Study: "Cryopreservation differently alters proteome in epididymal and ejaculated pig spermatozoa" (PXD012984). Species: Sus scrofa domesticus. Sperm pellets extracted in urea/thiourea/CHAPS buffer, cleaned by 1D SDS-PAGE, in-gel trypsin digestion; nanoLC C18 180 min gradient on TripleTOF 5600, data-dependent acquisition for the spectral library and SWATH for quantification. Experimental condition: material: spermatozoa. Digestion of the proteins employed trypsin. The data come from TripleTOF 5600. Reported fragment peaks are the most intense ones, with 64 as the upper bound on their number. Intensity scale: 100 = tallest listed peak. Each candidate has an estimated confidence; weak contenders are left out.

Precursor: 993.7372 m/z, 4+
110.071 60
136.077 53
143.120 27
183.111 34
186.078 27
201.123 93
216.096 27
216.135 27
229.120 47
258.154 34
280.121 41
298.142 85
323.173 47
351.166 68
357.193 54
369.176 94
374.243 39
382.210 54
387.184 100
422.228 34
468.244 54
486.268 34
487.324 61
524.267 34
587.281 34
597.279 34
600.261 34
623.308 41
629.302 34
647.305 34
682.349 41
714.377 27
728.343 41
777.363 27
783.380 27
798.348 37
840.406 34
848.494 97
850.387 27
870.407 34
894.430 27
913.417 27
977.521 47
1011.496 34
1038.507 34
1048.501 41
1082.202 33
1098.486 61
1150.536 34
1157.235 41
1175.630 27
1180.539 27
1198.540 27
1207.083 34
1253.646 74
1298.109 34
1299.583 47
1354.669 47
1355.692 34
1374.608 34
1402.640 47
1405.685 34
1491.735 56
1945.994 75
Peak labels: 374.243 [y3 +NLK], 487.324 [y4 +I], 848.494 [y7 +PTY], 977.521 [y8 +E], 1253.646 [y10 +FE], 1354.669 [y11 +T], 1491.735 [y12 +H], 1945.994 [y16], 1150.536 [y19²⁺ +HGC[+57.0215]], 1207.083 [y20²⁺ +L], 1048.501 [y26³⁺], 1082.202 [y27³⁺ +T], 229.120 [b2 +EV], 387.184 [b4 +SA], 298.142 [b3-H2O], 369.176 [b4-H2O], 468.244 [b5-H2O], 597.279 [b6-H2O], 1355.692 [b13-H2O], 201.123 [a2], 216.096 [internal TN], 110.071 [immonium H], 136.077 [immonium Y]
Hits:
1. EVSAVELTSTNLEWLHGC[+57.0215]PPPYHTFEEPTYINLK	90%
PTMs: carbamidomethylation on C18
Elemental formula: C181H267N43O56S
Monoisotopic mass: 3970.9088 Da
Mass error: +2.8 ppm
Matched intensity: 47%
Backbone bonds with an ion: 14 of 33